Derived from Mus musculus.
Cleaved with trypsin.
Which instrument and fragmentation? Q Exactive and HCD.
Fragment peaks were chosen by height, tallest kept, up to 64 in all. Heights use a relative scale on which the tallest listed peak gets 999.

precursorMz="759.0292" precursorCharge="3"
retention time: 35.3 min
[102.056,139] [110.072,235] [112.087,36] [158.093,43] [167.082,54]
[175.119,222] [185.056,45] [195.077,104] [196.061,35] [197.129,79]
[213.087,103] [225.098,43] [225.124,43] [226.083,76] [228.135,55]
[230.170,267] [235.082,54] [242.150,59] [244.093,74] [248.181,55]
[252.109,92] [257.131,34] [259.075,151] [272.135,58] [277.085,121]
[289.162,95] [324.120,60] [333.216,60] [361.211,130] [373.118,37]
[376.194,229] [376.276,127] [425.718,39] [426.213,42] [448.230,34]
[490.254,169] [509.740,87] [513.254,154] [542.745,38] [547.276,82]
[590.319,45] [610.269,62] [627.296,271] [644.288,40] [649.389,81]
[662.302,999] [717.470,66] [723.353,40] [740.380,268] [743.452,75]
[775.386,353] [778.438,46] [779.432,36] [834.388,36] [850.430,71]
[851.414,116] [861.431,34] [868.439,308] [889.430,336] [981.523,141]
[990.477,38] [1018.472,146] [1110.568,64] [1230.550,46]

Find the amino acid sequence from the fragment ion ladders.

Precursor m/z 759.0292 at 3+ works out to 2274.066 Da neutral mass.

y ions, from the C-terminus, starting at water plus a proton (19.018):
y1 175.119: +156.101 = R
y2 289.162: +114.043 = N
y3 376.194: +87.032 = S
y4 513.254: +137.060 = H
y5 627.296: +114.042 = N
y6 740.380: +113.084 = L/I
y7 868.439: +128.059 = Q
y8 981.523: +113.084 = L/I
y9 1110.568: +129.045 = E
Difference between MH+ and the last y ion: 1164.51 = a stretch that the mass alone does not identify

b series (read from the N-terminus; start 1.007, a proton):
b1 361.211: +360.204 = M with the terminal +229.16
b2 490.254: +129.043 = E
b3 547.276: +57.022 = G
b4 662.302: +115.026 = D
b5 775.386: +113.084 = L/I
b6 889.430: +114.044 = N
b7 1018.472: +129.042 = E

Across the two ladders, b 1018.472 to the complement of y 1110.568: 147.04 = M(+15.99)

Match = [+229.1629]-MEGDLNEM[+15.9949]EIQLNHSNR, mass (calc.) = 2274.057 Da. These steps cannot tell L from I.

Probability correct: 99%
Ions assigned:
m/z 175.12: y1
m/z 289.16: y2
m/z 376.19: y3
m/z 513.25: y4
m/z 257.13: y4²⁺
m/z 627.30: y5
m/z 740.38: y6
m/z 868.44: y7
m/z 981.52: y8
m/z 1110.57: y9
m/z 361.21: b1
m/z 490.25: b2
m/z 547.28: b3
m/z 662.30: b4
m/z 775.39: b5
m/z 889.43: b6
m/z 1018.47: b7
m/z 158.09: y1-NH3
m/z 272.14: y2-NH3
m/z 610.27: y5-NH3
m/z 723.35: y6-NH3
m/z 850.43: y7-H2O
m/z 851.41: y7-NH3
m/z 425.72: y7-H2O²⁺
m/z 426.21: y7-NH3²⁺
m/z 644.29: b4-H2O
m/z 1230.55: b9-CH4SO
m/z 333.22: a1
m/z 861.43: a6
m/z 990.48: a7
m/z 225.10: int HS
m/z 226.08: int NE-H2O
m/z 228.14: int LN
m/z 242.15: int IQ
m/z 244.09: int NE
m/z 252.11: int NH
m/z 259.08: int EM[+15.9949]-H2O
m/z 277.09: int EM[+15.9949]
m/z 102.06: imm. E
m/z 110.07: imm. H
m/z 112.09: imm. R-NH3
m/z 230.17: cleaved tag